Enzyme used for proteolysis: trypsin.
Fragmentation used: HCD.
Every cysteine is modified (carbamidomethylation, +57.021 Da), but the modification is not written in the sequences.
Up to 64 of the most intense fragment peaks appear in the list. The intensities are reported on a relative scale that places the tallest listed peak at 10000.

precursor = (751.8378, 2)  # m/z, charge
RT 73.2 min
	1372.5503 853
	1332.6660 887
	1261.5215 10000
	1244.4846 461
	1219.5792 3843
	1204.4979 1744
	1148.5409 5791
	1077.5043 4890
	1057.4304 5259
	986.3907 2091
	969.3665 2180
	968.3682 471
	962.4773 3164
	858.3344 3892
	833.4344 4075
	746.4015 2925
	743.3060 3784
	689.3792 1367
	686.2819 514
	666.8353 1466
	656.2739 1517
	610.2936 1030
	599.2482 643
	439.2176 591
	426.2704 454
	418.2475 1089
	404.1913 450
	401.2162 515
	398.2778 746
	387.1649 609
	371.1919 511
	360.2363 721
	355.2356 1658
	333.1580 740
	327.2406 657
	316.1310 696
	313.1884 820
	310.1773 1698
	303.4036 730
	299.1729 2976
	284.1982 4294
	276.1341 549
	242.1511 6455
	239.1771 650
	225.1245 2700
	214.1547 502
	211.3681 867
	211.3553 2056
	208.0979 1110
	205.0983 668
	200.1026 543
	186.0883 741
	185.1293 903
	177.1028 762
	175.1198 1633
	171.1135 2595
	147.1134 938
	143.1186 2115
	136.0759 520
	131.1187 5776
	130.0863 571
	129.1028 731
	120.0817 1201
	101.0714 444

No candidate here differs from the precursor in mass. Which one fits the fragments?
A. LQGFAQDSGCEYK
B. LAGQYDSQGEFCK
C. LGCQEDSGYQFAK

It's A: LQGFAQDSGCEYK.

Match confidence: very high, 99%
Peak assignments: immonium Q at 101.0714, immonium F at 120.0817, y1-H2O at 129.1028, y1-NH3 at 130.0863, immonium Y at 136.0759, y1 at 147.1134, int. GF-CO at 177.1028, int. QG at 186.0883, int. AQ at 200.1026, int. GF at 205.0983, a2 at 214.1547, b2-NH3 at 225.1245, b2 at 242.1511, int. GFA at 276.1341, b3 at 299.1729, y2 at 310.1773, int. QGF at 333.1580, int. QGFA at 404.1913, y3 at 439.2176, y4 at 599.2482, y5 at 656.2739, y12-H2O++ at 686.2819, y6 at 743.3060, y7 at 858.3344, y8-NH3 at 969.3665, y8 at 986.3907, y9 at 1057.4304, y10 at 1204.4979, y11-NH3 at 1244.4846, y11 at 1261.5215, y12-NH3 at 1372.5503
Apparently also in the isolation window: GILAADESGPTMGKR [z=2] - b2 at 171.1135, y1 at 175.1198, b3 at 284.1982, b4 at 355.2356, y3 at 360.2363, b5 at 426.2704, y6 at 689.3792, y7 at 746.4015, y8 at 833.4344, y9 at 962.4773, y10 at 1077.5043, y11 at 1148.5409, y12 at 1219.5792, y13 at 1332.6660